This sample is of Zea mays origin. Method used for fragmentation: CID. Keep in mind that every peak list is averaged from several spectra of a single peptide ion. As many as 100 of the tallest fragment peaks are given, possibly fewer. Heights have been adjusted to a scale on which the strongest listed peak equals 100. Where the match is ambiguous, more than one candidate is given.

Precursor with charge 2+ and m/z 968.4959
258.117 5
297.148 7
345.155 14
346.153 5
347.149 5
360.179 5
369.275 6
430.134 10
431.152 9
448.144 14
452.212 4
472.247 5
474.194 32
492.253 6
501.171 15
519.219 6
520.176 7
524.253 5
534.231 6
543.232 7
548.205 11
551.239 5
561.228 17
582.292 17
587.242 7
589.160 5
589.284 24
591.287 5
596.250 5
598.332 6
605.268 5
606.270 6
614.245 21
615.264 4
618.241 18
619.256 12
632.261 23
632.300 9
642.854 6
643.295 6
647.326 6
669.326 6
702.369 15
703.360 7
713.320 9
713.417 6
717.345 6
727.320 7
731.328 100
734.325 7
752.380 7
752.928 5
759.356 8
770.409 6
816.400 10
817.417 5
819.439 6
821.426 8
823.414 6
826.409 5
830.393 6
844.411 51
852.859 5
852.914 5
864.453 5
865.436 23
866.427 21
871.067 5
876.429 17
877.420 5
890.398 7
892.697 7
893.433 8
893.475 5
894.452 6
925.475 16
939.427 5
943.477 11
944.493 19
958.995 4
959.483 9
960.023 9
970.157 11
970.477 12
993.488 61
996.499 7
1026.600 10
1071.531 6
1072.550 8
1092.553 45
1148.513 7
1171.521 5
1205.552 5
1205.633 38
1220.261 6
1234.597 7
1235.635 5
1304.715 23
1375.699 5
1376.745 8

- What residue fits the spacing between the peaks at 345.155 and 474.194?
  The two peaks differ by 129.039; this matches glutamate (E), residue mass 129.043.

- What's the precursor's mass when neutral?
  Neutral mass: 1934.977 Da; formula: (m/z − 1.00728) × 2.

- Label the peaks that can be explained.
  b3 (345.155) | b3 isotope (346.153) | internal C(+57.02)ESA (448.144) | b4 (474.194) | b5 (561.228) | y5 (589.284) | b6-H2O (614.245) | b6 (632.261) | y6 (702.369) | y6 isotope (703.360) | b7-H2O (713.320) | b7 (731.328) | b8-H2O (826.409) | b8 (844.411) | y7 (865.436) | y7 isotope (866.427) | y15 2+ (876.429) | b9-H2O (925.475) | b9 (943.477) | precursor-H2O 2+ (959.483) | y8 (993.488) | b10 (1071.531) | b10 isotope (1072.550) | y9 (1092.553) | y10 (1205.633) | b11 (1234.597) | y11 (1304.715)

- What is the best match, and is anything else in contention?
  AIC(+57.02)ESAVIVQYIEDVAR (near certain)